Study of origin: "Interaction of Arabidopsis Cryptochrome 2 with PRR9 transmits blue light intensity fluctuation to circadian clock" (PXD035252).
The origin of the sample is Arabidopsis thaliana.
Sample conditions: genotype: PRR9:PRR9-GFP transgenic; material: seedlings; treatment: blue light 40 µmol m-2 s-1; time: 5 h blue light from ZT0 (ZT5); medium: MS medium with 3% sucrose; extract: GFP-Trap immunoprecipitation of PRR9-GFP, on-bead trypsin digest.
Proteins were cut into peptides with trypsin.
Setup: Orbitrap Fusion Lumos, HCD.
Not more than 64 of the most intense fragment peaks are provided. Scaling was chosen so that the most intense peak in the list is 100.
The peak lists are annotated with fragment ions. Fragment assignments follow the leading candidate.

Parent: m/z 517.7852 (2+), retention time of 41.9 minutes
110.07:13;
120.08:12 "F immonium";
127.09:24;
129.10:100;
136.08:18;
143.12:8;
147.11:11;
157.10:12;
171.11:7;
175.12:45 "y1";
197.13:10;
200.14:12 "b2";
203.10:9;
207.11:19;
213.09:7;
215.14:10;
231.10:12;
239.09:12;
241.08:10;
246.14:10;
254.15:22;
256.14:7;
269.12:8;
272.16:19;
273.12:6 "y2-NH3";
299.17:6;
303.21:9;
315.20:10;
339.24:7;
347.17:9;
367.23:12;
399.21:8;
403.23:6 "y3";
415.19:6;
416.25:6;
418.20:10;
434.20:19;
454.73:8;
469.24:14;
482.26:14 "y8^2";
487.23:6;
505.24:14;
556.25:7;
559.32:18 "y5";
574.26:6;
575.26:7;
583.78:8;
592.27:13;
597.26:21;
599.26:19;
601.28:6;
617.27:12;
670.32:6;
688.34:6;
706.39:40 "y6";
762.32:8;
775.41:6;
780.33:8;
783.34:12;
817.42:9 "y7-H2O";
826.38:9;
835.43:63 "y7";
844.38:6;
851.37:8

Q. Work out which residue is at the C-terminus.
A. R, arginine.

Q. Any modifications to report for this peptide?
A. No.

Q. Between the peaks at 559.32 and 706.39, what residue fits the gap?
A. The two peaks differ by 147.07; this matches phenylalanine (F), residue mass 147.07.

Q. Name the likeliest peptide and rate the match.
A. AKEFGVIDR [0.99]

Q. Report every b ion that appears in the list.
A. b2.

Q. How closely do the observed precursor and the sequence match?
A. We calculate m/z 517.7851, so the error is +0.2 ppm.

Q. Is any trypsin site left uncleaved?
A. 1 missed, following K2.

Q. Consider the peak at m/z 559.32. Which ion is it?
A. What appears at m/z 559.32 is y5, namely the last 5 residues (GVIDR), charge 1+.